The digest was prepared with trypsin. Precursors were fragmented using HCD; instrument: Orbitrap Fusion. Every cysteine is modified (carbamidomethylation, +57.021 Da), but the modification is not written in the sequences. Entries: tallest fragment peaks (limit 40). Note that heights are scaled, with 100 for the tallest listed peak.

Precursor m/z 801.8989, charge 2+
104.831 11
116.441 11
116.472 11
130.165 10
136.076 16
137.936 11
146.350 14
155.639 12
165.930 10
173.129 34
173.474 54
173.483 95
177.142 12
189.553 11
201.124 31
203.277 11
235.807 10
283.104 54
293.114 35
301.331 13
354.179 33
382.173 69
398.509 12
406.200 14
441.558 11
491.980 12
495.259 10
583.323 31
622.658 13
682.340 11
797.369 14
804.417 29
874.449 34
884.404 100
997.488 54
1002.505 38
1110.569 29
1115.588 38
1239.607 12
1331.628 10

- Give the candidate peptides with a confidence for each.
  TVYELISDGYDTVK, probability 0.99

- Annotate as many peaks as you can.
  682.340 y6 | 797.369 y7 | 884.404 y8 | 997.488 y9 | 1110.569 y10 | 1239.607 y11 | 201.124 b2 | 173.129 a2 | 406.200 int(YEL) | 136.076 imm(Y)

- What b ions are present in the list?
  b2.

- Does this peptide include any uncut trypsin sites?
  The peptide contains none.

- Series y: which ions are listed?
  y6, y7, y8, y9, y10 and y11.

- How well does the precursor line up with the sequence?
  Since the calculated m/z is 801.8985, the error works out to +0.5 ppm.